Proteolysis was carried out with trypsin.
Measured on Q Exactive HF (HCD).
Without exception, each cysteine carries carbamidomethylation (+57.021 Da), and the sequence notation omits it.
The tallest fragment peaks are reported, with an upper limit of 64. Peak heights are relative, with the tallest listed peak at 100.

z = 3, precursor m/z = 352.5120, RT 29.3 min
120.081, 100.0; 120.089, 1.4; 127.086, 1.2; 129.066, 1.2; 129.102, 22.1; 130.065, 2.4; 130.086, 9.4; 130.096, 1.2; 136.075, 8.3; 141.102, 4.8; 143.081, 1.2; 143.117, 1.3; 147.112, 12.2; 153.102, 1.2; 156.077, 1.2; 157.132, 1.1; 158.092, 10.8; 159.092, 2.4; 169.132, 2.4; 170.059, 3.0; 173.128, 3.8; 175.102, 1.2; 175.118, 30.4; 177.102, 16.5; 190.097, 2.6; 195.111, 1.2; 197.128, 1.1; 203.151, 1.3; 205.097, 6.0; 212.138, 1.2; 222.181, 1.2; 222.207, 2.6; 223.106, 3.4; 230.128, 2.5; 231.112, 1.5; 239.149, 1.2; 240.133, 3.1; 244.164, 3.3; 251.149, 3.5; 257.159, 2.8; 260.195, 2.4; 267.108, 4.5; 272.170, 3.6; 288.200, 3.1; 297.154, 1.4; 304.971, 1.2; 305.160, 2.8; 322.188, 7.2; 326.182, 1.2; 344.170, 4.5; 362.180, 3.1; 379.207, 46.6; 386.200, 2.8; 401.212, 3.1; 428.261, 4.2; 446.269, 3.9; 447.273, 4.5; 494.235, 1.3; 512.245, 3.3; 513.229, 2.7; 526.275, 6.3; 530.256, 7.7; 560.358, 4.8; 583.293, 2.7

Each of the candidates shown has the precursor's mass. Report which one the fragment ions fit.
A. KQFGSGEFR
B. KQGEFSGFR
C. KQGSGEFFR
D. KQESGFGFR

Best fit: D

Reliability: 99%
Fragment ions:
120.081  b2-H2O^2
158.092  y1-NH3
175.118  y1
177.102  int. GF-CO
205.097  int. GF
239.149  b2-H2O
240.133  b2-NH3
257.159  b2
305.160  y2-NH3
322.188  y2
362.180  y3-NH3
379.207  y3
386.200  b3
512.245  b5-H2O
513.229  b5-NH3
526.275  y4
530.256  b5
583.293  y5